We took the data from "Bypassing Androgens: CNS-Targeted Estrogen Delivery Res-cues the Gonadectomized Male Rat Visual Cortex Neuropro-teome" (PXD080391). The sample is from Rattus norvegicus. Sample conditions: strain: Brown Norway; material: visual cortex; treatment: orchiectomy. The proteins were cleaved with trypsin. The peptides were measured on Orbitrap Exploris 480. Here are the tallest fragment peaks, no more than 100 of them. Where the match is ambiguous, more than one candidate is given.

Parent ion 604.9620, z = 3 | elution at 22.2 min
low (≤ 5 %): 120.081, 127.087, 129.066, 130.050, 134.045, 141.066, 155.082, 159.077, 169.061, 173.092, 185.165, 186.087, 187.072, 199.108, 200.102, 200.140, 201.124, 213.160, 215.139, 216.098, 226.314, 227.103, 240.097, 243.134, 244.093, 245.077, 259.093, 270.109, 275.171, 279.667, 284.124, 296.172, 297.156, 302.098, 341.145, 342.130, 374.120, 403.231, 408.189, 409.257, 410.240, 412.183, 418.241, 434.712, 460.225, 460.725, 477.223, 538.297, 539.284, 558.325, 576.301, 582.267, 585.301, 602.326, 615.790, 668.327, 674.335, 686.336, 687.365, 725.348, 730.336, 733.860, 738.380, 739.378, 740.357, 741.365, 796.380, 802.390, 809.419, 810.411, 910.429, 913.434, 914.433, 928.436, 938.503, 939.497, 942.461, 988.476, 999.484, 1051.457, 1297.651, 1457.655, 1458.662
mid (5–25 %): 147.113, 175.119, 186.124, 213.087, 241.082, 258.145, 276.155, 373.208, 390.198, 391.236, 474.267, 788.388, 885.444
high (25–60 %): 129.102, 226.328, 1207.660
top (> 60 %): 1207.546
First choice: QGKLEEEGGPGEQAQQK
Confidence: 0.99
PTMs: none; Calculated monoisotopic mass: 1811.8650 Da; Mass error: -0.4 ppm; Bond coverage: 10 of 16; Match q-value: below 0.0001; From protein: Transcription elongation factor A like 5 (Tceal5, M0RDJ7); Protein positions: 79-95; Taxon: Rattus norvegicus; Order taken from the database: Q1-G2, K3-E7, G11-E12
Peaks accounted for:
129.102 → y1-H2O
147.113 → y1
169.061 → b2-NH3
186.087 → b2
244.093 → int(EGG)
258.145 → y2-NH3
275.171 → y2
284.124 → int(PGE)
296.172 → b3-H2O
297.156 → b3-NH3
341.145 → int(EGGP)
403.231 → y3
409.257 → b4-H2O
410.240 → b4-NH3
412.183 → int(PGEQ)
434.712 → y8-NH3²⁺
474.267 → y4
538.297 → b5-H2O
539.284 → b5-NH3
585.301 → y5-NH3
602.326 → y5
668.327 → b6-NH3
788.388 → y7
796.380 → b7-H2O
885.444 → y8
910.429 → b9-H2O
928.436 → b9
942.461 → y9
999.484 → y10